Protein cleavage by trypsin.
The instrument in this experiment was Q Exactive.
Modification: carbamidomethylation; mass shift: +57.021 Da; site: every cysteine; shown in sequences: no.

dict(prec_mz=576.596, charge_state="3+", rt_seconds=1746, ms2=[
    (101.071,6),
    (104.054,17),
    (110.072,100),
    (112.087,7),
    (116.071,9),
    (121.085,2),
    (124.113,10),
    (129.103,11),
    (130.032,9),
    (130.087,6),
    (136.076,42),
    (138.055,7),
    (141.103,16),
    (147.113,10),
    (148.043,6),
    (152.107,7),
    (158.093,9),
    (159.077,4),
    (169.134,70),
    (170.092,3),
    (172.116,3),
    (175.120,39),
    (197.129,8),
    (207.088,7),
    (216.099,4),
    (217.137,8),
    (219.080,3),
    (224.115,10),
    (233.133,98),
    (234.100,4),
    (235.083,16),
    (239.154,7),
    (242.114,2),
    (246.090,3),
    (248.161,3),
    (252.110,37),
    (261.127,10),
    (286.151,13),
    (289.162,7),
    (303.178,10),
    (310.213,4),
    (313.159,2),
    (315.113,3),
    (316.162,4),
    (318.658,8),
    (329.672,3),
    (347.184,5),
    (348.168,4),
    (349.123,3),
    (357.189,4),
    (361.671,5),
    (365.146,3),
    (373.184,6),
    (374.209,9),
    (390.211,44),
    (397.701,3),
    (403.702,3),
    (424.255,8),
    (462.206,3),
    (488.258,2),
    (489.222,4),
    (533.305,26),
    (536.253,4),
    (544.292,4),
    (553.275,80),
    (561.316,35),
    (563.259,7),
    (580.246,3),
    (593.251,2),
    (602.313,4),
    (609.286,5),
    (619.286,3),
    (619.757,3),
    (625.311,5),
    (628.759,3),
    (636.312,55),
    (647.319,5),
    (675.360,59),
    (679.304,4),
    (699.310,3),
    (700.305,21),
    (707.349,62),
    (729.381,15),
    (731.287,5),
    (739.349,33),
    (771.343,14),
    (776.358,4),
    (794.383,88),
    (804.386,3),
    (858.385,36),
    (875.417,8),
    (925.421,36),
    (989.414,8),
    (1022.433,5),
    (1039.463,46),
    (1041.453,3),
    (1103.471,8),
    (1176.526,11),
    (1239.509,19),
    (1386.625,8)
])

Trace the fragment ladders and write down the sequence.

For precursor m/z 576.596 and charge 3+: neutral mass 1726.766 Da.

From the C-terminus, the y series, with water plus one proton (19.018) as its origin:
y1 175.120: +156.102 = R
y2 303.178: +128.058 = Q
y3 390.211: +87.033 = S
y4 553.275: +163.064 = Y
y5 700.305: +147.030 = M(+15.99)
y6 771.343: +71.038 = A
y7 858.385: +87.042 = S
y8 989.414: +131.029 = M
y9 1103.471: +114.057 = N
Whole peptide (MH+) minus the last y ion: 624.30 = a gap that this step does not resolve

The b-ion series, read from the N-terminus, with a start of 1.007 (one proton):
b2 261.127: +260.120 = a gap that could be L/I + M(+15.99), or P + Y
b3 374.209: +113.082 = L/I
b4 488.258: +114.049 = N
b5 625.311: +137.053 = H
b6 739.349: +114.038 = N

These singly charged ions give only part of the sequence: [260.120]LNHNMSAM[+15.9949]YSQR. L is written for L/I.

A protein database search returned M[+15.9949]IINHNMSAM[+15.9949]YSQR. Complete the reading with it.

Gap 260.120 -> M[+15.9949]I (260.119)
Peptide mass: 1726.759 Da (calculated).

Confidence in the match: very high
Marked peaks: imm(Q) = 101.071, imm(M) = 104.054, imm(H) = 110.072, imm(R-NH3) = 112.087, imm(Y) = 136.076, y1-NH3 = 158.093, internal-SA = 159.077, y1 = 175.120, b2-CH4SO = 197.129, internal-SQ = 216.099, internal-MS = 219.080, internal-NH-CO = 224.115, a2 = 233.133, internal-NM = 246.090, internal-NH = 252.110, b2 = 261.127, y2-NH3 = 286.151, y2 = 303.178, b3-CH4SO = 310.213, b5++ = 313.159, b6-NH3++ = 361.671, y3-NH3 = 373.184, b3 = 374.209, y3 = 390.211, b4-CH4SO = 424.255, b4 = 488.258, y4-NH3 = 536.253, y4 = 553.275, b5-CH4SO = 561.316, b5 = 625.311, y5-CH4SO = 636.312, b6-CH4SO = 675.360, y5 = 700.305, y6-CH4SO = 707.349, b6 = 739.349, y6 = 771.343, y7-CH4SO = 794.383, y7 = 858.385, y8-CH4SO = 925.421, y8 = 989.414, y9-CH4SO = 1039.463, y9 = 1103.471, y10-CH4SO = 1176.526